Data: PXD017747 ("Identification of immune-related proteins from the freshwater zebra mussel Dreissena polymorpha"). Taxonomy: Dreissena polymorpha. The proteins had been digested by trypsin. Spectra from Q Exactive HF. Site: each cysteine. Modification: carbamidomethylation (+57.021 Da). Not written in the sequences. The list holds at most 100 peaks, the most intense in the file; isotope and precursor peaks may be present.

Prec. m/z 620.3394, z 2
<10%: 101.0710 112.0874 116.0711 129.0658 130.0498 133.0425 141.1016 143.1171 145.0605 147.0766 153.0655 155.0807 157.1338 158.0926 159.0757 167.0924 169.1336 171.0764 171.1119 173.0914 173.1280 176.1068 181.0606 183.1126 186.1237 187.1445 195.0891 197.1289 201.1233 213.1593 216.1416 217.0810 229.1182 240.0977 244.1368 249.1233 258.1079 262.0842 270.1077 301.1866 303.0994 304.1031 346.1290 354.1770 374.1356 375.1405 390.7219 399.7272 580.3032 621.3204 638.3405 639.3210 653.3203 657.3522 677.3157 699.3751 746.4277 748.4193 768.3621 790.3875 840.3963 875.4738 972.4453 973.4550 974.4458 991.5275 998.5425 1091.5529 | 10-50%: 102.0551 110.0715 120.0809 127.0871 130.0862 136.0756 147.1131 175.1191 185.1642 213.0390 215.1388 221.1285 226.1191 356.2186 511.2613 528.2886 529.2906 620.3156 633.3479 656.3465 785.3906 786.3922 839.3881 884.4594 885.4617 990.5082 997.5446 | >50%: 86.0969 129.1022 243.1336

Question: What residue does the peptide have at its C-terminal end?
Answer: Arginine (R)

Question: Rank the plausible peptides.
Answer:
1. LEIVEQPQQR (prob. 0.99)

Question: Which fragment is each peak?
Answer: 86.0969 [imm L/I], 101.0710 [imm Q], 102.0551 [imm E], 112.0874 [imm R-NH3], 158.0926 [y1-NH3], 175.1191 [y1], 185.1642 [int IV-CO], 201.1233 [int VE-CO], 213.1593 [int IV], 215.1388 [a2], 216.1416 [a2 iso1], 226.1191 [int QP], 229.1182 [int VE], 240.0977 [int EQ-H2O], 243.1336 [b2], 244.1368 [b2 iso1], 258.1079 [int EQ], 354.1770 [int QPQ], 356.2186 [b3], 511.2613 [y4-NH3], 528.2886 [y4], 529.2906 [y4 iso1], 639.3210 [y5-NH3], 656.3465 [y5], 657.3522 [y5 iso1], 768.3621 [y6-NH3], 785.3906 [y6], 786.3922 [y6 iso1], 884.4594 [y7], 885.4617 [y7 iso1], 997.5446 [y8], 998.5425 [y8 iso1]
Another precursor seems to contribute: FTDELGCIKR/2 at m/z 619.82, with 249.1233 [b2], 633.3479 [y5], 875.4738 [y7], 990.5082 [y8], 1091.5529 [y9]